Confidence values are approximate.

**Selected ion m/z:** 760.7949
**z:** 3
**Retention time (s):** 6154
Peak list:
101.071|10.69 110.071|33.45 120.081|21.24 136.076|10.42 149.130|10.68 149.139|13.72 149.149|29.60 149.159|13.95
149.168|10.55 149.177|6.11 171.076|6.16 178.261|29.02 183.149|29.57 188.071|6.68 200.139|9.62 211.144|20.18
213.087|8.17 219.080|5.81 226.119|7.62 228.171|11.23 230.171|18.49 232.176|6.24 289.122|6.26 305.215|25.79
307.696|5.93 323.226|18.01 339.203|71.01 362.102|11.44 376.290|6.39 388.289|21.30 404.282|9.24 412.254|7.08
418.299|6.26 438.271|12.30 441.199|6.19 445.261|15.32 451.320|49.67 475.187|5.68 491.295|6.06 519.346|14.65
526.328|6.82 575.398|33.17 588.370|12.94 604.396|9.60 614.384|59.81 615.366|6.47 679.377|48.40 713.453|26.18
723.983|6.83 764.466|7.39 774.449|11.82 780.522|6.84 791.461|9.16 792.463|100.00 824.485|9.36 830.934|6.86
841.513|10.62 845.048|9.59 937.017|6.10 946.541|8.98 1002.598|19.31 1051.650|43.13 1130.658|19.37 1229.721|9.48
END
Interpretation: [+304.2071]-TLC[+57.0215]LPLQVPLQVYK[+304.2071]
Certainty: 0.99
Runners-up: -
Modified residues: a TMTpro tag on the N-terminus, carbamidomethylation on C3 and a TMTpro tag on K14; Chemical formula: C94[13C]14H180N20[15N]4O26S; Theoretical neutral mass: 2279.3572 Da; Precursor error: +2.5 ppm; Intensity explained: 56%; Backbone bonds with an ion: 10 of 13; Source protein: Popeye domain-containing protein 2 (Popdc2, Q9ES82); Protein's organism: Mus musculus; Observed mass: 2279.363 Da; Residues whose order the peaks leave open: T1-L2, P5-L6, P9-L10
Peak identities:
y1+: 451.320
y2+: 614.384
y2++: 307.696
y3+: 713.453
y4+: 841.513
y6+: 1051.650
y6++: 526.328
b2+: 519.346
b3+: 679.377
b4+: 792.463
b6+: 1002.598
b7+: 1130.658
b8+: 1229.721
y4-NH3+: 824.485
b4-H2O+: 774.449
a4+: 764.466
internal LP-CO: 183.149
internal LP: 211.144
internal PLQ: 339.203
internal PLQV: 438.271
imm Q: 101.071
imm Y: 136.076
intact tag: 305.215

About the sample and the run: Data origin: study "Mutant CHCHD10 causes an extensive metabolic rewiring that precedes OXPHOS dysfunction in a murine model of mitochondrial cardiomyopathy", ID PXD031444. The material is from Mus musculus. Sample details: material: heart. Proteins were cut into peptides with trypsin. Instrument used: Orbitrap Fusion Lumos. Fragmentation used: HCD.